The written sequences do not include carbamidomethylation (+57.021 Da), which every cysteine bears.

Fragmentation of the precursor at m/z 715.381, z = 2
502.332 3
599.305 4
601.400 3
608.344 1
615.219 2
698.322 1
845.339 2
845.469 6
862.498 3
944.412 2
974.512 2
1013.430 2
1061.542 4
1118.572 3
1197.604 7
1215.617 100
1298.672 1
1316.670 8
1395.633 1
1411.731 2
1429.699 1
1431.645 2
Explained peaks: 502.33 y(4), 599.31 y(11)-H2O 2+, 601.40 y(5), 615.22 internal-PGSEED, 845.47 y(7), 974.51 y(8), 1061.54 y(9), 1118.57 y(10), 1197.60 y(11)-H2O, 1215.62 y(11), 1316.67 y(12)
Rank 1: LTPGSEEDVTIIR
Assignment confidence: 0.99
Chemical formula: C61H104N16O23
Calculated mass: 1428.7460 Da
Intensity explained: 89%
Precursor neutral mass: 1428.747 Da
Order not shown by the fragments: E7-D8, T10-R13

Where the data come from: Digest: trypsin. MS instrument: timsTOF Pro.